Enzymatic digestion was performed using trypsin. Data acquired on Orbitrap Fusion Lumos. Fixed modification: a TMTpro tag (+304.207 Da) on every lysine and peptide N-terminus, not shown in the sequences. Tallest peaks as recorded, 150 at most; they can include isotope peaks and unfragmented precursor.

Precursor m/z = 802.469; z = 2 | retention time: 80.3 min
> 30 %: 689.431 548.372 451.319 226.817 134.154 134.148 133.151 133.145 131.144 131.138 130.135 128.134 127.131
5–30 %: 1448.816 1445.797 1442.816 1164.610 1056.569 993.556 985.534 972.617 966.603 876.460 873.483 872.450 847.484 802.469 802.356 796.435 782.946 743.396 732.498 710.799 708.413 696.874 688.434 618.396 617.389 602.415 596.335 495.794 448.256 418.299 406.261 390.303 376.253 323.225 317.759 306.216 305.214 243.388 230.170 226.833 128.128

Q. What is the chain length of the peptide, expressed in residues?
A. 8 amino acid residues.

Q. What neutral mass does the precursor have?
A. 1602.923 Da, i.e. (m/z − 1.00728) × 2.

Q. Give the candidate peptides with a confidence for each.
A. TW(+3.99)FELAPK (confidence 90%)

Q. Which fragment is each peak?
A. 127.13 reporter; 128.13 reporter; 128.13 reporter; 130.14 reporter; 131.14 reporter; 131.14 reporter; 133.15 reporter; 133.15 reporter; 134.15 reporter; 134.15 reporter; 305.21 intact tag; 306.22 intact tag 13C; 406.26 b1; 451.32 y1; 495.79 y6-H2O^2+; 548.37 y2; 596.34 b2; 732.50 y4; 743.40 b3; 802.47 parent^2+; 872.45 b4; 985.53 b5; 1056.57 b6

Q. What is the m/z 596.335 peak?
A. Peak m/z 596.335 -> b2: the first 2 residues (TW), charge 1+.

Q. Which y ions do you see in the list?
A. y1, y2 and y4.